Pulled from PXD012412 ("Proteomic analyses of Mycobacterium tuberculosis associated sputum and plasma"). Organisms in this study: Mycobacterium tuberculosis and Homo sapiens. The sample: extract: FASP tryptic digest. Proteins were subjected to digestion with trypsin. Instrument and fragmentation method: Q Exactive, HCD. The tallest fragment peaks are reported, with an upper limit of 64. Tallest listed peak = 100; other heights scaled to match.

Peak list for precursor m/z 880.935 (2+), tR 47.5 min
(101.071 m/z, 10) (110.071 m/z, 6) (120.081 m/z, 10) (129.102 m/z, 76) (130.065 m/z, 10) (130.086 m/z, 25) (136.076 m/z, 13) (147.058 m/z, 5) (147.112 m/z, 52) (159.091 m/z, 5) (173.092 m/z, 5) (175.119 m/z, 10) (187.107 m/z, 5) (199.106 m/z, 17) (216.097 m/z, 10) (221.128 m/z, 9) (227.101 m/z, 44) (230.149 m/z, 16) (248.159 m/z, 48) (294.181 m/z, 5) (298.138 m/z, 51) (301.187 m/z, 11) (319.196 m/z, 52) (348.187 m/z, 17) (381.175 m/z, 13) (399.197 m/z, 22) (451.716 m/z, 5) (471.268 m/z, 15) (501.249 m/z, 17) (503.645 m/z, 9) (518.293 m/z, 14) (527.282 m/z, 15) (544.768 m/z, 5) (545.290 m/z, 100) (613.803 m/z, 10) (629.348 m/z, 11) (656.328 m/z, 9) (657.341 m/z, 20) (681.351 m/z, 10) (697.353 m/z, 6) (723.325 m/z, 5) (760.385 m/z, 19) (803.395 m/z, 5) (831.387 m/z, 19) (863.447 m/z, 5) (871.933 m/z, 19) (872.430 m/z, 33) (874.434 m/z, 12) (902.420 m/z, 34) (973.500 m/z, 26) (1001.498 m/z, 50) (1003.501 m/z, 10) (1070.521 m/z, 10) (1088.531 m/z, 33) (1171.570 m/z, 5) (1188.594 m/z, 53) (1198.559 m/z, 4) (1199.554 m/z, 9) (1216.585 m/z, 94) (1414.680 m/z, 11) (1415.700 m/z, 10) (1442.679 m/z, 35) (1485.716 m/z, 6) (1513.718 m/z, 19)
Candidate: RSVQWC[+71.0371]AVSQPEATK
Est. probability: 90%
Explained peaks: 101.07 (imm(Q)), 129.10 (y1-H2O), 130.09 (y1-NH3), 147.11 (y1), 159.09 (imm(W)), 173.09 (AT internal), 187.11 (SV internal), 199.11 (PE-CO internal), 216.10 (SQ internal), 227.10 (PE internal), 230.15 (y2-H2O), 248.16 (y2), 298.14 (PEA internal), 301.19 (y3-H2O), 319.20 (y3), 451.72 (b7++), 471.27 (b4), 501.25 (b8++), 527.28 (y5-H2O), 544.77 (b9++), 545.29 (y5), 629.35 (a5), 656.33 (y6-NH3), 657.34 (b5), 760.39 (y7), 803.40 (a6), 831.39 (b6), 871.93 (precursor-H2O++), 872.43 (precursor-NH3++), 874.43 (a7), 902.42 (b7), 973.50 (a8), 1001.50 (b8), 1070.52 (b9-H2O), 1088.53 (b9), 1188.59 (a10), 1198.56 (b10-H2O), 1199.55 (b10-NH3), 1216.59 (b10), 1414.68 (a12), 1442.68 (b12), 1485.72 (a13), 1513.72 (b13)